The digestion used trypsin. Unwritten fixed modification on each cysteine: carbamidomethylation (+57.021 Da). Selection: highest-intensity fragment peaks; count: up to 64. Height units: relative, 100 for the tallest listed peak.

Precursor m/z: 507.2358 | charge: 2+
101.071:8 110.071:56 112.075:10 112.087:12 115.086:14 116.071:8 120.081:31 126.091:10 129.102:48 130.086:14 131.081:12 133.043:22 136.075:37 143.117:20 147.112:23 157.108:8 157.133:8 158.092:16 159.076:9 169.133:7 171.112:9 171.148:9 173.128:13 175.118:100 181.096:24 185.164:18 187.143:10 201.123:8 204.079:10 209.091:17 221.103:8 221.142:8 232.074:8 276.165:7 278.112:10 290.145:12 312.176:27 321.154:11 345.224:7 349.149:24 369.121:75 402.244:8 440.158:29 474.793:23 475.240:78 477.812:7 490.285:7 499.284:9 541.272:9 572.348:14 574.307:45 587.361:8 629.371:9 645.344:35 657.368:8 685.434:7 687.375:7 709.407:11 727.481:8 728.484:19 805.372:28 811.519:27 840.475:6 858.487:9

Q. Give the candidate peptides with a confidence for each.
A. [Gln->pyro-Glu]-QPCAVYHR 0.99

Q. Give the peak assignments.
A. y1 = 175.12; y2 = 312.18; y3 = 475.24; y4 = 574.31; y5 = 645.34; y6 = 805.37; b2 = 209.09; b3 = 369.12; b4 = 440.16; y1-H2O = 157.11; y1-NH3 = 158.09; a2 = 181.10; int AV-CO = 143.12; int AV = 171.11; int CA-CO = 204.08; int CA = 232.07; imm Q = 101.07; imm H = 110.07; imm R-NH3 = 112.09; imm C(cam) = 133.04; imm Y = 136.08